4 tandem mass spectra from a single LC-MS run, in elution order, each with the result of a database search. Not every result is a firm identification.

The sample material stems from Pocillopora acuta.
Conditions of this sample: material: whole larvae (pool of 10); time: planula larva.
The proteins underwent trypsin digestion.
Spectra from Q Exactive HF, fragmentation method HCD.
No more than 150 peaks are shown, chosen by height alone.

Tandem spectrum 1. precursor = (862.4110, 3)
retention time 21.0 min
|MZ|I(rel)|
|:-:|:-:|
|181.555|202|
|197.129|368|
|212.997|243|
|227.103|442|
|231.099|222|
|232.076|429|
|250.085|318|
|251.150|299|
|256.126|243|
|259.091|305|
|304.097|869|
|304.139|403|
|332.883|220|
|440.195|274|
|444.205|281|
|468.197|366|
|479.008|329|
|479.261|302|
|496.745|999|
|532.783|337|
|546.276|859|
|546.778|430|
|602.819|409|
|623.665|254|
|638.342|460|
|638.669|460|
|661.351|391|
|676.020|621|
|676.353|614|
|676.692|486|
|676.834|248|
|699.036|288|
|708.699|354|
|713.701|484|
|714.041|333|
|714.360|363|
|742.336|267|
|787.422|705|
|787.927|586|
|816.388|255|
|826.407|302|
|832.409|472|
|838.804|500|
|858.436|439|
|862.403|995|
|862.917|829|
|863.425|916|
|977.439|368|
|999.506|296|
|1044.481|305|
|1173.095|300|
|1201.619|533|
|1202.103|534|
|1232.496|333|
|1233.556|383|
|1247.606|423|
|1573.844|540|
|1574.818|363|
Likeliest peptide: LNQHHPGHAVIFMGSPSDVDHC(+57.02)K isolated at M+2 (confidence 0.80)
Explained peaks:
444.205,y3
496.745,b9^2+
546.276,b10^2+
546.778,b10^2+ isotope
602.819,b11^2+
977.439,y18^2+
1232.496,y11

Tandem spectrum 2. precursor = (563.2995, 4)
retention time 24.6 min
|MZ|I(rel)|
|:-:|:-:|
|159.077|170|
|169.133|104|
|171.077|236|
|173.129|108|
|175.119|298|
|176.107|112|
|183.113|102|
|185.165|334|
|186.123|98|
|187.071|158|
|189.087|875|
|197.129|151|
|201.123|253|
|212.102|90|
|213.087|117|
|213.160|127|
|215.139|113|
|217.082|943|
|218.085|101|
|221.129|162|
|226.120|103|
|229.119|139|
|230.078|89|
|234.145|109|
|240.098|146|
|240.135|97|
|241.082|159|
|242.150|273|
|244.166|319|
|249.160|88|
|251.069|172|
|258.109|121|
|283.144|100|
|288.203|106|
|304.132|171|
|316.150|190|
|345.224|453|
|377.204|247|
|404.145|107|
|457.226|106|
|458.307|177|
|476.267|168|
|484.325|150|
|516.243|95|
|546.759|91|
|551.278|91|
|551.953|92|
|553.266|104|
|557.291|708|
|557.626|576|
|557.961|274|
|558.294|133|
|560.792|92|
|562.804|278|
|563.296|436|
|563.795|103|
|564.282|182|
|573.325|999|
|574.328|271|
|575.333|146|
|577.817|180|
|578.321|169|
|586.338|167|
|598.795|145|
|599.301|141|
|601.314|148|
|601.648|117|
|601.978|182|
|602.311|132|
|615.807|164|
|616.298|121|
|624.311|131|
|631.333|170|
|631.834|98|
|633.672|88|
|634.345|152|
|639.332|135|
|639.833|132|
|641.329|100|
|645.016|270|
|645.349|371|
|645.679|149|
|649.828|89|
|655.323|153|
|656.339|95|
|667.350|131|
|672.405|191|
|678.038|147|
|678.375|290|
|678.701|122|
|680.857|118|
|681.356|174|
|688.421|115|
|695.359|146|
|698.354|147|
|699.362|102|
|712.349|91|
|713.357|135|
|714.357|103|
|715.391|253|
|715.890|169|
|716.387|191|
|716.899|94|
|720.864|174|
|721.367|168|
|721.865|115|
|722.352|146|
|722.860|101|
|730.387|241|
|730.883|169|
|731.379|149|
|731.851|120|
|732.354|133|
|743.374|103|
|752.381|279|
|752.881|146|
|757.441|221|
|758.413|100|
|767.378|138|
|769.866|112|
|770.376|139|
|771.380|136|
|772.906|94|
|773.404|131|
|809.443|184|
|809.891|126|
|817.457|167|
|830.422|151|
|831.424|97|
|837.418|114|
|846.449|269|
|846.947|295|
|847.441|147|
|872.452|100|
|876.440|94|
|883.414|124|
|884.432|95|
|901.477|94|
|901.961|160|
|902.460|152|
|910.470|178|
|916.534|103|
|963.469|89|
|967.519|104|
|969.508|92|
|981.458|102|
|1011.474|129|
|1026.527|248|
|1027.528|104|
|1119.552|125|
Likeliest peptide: SEVLQFDHNKLQHVPVTEK isolated at M+2 (confidence 0.98)
Bonds covered: 11 of 18; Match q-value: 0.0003
Explained peaks:
189.087,a2
217.082,b2
218.085,b2 isotope
316.150,b3
377.204,y3
476.267,y4
557.291,b5
558.294,b5 isotope
573.325,y5
574.328,y5 isotope
575.333,y5 2nd isotope
645.016,y16^3+
645.349,y16^3+ isotope
645.679,y16^3+ 2nd isotope
656.339,b11^2+
678.038,y17^3+
678.375,y17^3+ isotope
715.391,y12^2+
715.890,y12^2+ isotope
716.387,y12^2+ 2nd isotope
772.906,y13^2+
773.404,y13^2+ isotope
809.443,y7
846.449,y14^2+
846.947,y14^2+ isotope
847.441,y14^2+ 2nd isotope
901.477,y15-H2O^2+
901.961,y15-NH3^2+
902.460,y15-NH3^2+ isotope
910.470,y15^2+

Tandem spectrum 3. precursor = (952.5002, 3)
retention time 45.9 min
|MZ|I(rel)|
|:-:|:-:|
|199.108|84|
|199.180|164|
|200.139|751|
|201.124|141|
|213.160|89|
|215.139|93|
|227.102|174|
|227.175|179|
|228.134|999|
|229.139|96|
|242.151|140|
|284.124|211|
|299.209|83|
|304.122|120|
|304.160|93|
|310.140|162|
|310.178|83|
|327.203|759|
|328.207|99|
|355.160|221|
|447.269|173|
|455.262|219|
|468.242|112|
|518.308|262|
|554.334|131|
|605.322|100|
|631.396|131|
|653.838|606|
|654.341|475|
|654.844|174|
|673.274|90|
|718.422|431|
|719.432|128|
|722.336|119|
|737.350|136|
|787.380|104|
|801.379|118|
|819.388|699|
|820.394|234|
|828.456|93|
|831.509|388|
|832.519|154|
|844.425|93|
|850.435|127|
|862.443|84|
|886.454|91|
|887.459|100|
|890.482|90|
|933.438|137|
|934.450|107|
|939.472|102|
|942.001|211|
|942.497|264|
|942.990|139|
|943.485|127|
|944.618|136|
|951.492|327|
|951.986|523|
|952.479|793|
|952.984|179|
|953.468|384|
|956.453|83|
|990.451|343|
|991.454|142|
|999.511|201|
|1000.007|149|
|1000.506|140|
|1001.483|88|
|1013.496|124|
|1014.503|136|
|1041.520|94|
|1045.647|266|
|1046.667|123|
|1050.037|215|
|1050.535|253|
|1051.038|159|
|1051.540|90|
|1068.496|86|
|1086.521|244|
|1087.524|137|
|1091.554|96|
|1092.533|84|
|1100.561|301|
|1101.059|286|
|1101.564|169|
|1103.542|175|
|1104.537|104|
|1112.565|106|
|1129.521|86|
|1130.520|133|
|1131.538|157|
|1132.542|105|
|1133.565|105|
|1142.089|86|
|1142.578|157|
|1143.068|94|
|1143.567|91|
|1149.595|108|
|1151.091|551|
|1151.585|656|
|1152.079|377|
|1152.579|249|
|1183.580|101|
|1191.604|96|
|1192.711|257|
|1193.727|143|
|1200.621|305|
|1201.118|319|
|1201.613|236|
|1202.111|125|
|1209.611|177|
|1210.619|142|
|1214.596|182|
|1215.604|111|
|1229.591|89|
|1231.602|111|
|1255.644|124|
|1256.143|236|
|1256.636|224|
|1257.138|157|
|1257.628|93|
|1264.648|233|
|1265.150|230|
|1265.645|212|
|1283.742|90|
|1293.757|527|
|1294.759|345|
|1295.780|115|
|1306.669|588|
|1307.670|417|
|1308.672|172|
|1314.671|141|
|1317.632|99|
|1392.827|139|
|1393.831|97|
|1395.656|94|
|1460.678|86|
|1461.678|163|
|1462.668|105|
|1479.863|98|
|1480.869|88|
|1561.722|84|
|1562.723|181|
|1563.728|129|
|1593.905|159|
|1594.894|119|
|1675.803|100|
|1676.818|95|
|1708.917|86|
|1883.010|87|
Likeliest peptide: NLVQVTTTDSSDNSVTFTILSLASGRK isolated at M+1 (confidence 0.99)
Bonds covered: 20 of 26; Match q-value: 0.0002
Explained peaks:
199.180,int(IL-CO)
200.139,a2
201.124,int(VT)
213.160,int(LV)
215.139,int(TI)
227.175,int(IL)
228.134,b2
229.139,b2 isotope
299.209,a3
310.178,b3-NH3
327.203,b3
328.207,b3 isotope
447.269,y4
455.262,b4
518.308,y5
554.334,b5
631.396,y6
718.422,y7
719.432,y7 isotope
831.509,y8
832.519,y8 isotope
942.001,y18^2+
942.497,y18^2+ isotope
942.990,y18^2+ 2nd isotope
943.485,y18^2+ 3rd isotope
999.511,y19^2+
1000.007,y19^2+ isotope
1000.506,y19^2+ 2nd isotope
1041.520,b10-H2O
1045.647,y10
1050.037,y20^2+
1050.535,y20^2+ isotope
1051.038,y20^2+ 2nd isotope
1051.540,y20^2+ 3rd isotope
1091.554,y21-H2O^2+
1100.561,y21^2+
1101.059,y21^2+ isotope
1101.564,y21^2+ 2nd isotope
1142.089,y22-H2O^2+
1142.578,y22-NH3^2+
1151.091,y22^2+
1151.585,y22^2+ isotope
1152.079,y22^2+ 2nd isotope
1152.579,y22^2+ 3rd isotope
1191.604,y23-H2O^2+
1192.711,y11
1200.621,y23^2+
1201.118,y23^2+ isotope
1201.613,y23^2+ 2nd isotope
1202.111,y23^2+ 3rd isotope
1255.644,y24-H2O^2+
1256.143,y24-NH3^2+
1256.636,y24-NH3^2+ isotope
1257.138,y24-NH3^2+ 2nd isotope
1264.648,y24^2+
1265.150,y24^2+ isotope
1265.645,y24^2+ 2nd isotope
1293.757,y12
1294.759,y12 isotope
1392.827,y13
1393.831,y13 isotope
1479.863,y14
1480.869,y14 isotope
1561.722,b15
1562.723,b15 isotope
1563.728,b15 2nd isotope
1593.905,y15
1708.917,y16
1883.010,y18

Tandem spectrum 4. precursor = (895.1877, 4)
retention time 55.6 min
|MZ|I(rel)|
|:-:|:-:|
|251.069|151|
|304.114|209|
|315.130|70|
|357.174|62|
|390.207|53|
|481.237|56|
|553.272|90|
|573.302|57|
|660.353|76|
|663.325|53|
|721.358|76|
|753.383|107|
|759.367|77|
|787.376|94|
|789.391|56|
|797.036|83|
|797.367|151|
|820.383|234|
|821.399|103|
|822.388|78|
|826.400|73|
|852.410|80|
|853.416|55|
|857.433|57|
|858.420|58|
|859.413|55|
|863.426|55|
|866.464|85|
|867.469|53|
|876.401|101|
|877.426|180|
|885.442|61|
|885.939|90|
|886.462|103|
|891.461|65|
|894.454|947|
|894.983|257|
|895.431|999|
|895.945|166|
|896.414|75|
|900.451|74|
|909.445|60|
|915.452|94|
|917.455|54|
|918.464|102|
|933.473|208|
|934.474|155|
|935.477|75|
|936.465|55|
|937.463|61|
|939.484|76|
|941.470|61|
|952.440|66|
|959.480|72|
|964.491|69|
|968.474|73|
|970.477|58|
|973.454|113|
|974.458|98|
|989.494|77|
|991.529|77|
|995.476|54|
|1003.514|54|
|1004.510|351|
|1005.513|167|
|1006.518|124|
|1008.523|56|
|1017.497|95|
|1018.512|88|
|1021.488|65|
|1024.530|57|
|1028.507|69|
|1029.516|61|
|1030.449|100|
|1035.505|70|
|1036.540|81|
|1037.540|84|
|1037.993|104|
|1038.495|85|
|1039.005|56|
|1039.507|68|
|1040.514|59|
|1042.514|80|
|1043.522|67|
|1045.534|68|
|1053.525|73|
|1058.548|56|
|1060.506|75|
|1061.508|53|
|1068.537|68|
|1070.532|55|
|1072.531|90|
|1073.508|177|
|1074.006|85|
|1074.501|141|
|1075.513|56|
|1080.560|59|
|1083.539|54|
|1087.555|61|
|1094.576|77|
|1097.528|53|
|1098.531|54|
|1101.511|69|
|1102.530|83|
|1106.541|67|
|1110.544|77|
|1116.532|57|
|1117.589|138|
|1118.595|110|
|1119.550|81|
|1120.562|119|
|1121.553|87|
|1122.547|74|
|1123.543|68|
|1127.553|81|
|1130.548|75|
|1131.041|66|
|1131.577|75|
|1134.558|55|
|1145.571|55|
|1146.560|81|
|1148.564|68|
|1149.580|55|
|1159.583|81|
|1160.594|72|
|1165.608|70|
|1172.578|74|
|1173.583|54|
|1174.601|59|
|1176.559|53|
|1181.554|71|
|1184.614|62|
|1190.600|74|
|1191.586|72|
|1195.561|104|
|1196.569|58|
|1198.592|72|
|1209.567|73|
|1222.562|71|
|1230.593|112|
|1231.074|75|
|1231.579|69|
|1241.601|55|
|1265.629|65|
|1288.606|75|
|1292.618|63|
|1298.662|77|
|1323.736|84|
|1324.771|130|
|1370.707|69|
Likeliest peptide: INEAEKEMETLAKESIEEANEAIALC(+57.02)EAELAK isolated at M+1 (confidence 0.80); or INEAEKEMETLAKESIEEAN(+0.98)EAIALC(+57.02)EAELAK (confidence 0.10)
Explained peaks for the leading candidate:
315.130,int(NEA)
357.174,b3
660.353,y6
797.036,b21^3+
797.367,b7-NH3
820.383,y7
852.410,b15^2+
858.420,b23^3+
900.451,b16-NH3^2+
915.452,y8-H2O
933.473,y8
934.474,y8 isotope
935.477,y8 2nd isotope
937.463,y17^2+
973.454,b17^2+
1004.510,y9
1005.513,y9 isotope
1006.518,y9 2nd isotope
1037.993,b18^2+
1038.495,b18^2+ isotope
1039.005,b18^2+ 2nd isotope
1039.507,b18^2+ 3rd isotope
1073.508,b19^2+
1074.006,b19^2+ isotope
1074.501,b19^2+ 2nd isotope
1117.589,y10
1118.595,y10 isotope
1130.548,b20^2+
1131.041,b20^2+ isotope
1230.593,b22^2+
1288.606,b11